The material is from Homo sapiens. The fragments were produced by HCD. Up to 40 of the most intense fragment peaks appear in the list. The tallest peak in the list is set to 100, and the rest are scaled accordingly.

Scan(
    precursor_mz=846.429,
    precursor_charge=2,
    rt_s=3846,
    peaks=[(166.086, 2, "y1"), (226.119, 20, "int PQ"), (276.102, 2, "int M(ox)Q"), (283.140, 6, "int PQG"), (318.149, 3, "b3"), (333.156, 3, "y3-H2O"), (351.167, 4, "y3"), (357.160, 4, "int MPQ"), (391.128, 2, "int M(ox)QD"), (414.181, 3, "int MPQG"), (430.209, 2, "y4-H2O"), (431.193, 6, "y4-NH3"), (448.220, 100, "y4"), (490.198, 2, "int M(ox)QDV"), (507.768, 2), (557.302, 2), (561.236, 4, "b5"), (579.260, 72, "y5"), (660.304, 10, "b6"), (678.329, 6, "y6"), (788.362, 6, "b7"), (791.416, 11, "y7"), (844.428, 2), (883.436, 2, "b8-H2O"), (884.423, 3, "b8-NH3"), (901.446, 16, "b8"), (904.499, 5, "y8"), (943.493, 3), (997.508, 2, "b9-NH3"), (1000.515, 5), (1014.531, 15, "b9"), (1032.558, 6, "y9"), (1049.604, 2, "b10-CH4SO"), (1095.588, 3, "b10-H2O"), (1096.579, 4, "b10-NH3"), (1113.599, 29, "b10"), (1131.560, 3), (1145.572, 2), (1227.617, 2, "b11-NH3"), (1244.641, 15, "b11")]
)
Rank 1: GIM(ox)QDVQLLVMPQGF [very high]
Taxon: Homo sapiens
Neutral mass: 1690.843 Da